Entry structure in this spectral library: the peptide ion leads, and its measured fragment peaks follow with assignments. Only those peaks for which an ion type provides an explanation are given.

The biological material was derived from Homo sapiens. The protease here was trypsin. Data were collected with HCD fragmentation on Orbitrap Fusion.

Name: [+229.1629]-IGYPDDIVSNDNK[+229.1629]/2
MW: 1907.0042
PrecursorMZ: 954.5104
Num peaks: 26
230.170 100 tag ion
315.259 28 a1
328.113 7 internal PDD
343.254 33 b1
376.275 25 y1
400.275 40 b2
490.319 63 y2
535.344 43 a3
563.339 63 b3
605.348 12 y3
719.391 13 y4
775.420 31 b5
806.421 37 y5
890.445 63 b6
905.490 24 y6
945.504 23 precursor-H2O(2+)
946.000 33 precursor-NH3(2+)
1003.530 18 b7
1018.574 35 y7
1102.595 16 b8
1133.600 29 y8
1328.650 10 y10-NH3
1345.680 71 y10
1418.699 28 b11
1532.744 7 b12
1565.765 28 y12
Estimated confidence: confident

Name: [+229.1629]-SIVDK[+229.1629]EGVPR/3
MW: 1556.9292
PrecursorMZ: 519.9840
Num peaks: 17
158.092 9 y1-NH3
175.119 38 y1
230.170 42 tag ion
255.145 50 y2-NH3
272.172 20 y2
317.202 14 b1
428.261 37 y4
430.286 11 b2
457.785 89 y6(2+)
501.324 9 b5(2+)
513.982 18 precursor-H2O(3+)
564.832 16 y8(2+)
565.845 37 b6(2+)
594.356 70 b7(2+)
621.375 14 y9(2+)
643.891 80 b8(2+)
644.386 100 b4
Estimated confidence: confident

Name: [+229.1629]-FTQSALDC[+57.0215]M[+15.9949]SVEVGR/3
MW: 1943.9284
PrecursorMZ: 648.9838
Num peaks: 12
230.170 38 tag ion
232.140 28 y2
460.251 35 y4
606.346 32 b3
646.353 67 y6
675.366 35 b4-H2O
693.378 58 b4
764.414 100 b5
877.498 27 b6
889.420 26 y8-CH4SO
992.528 43 b7
1004.449 33 y9-CH4SO
Estimated confidence: confident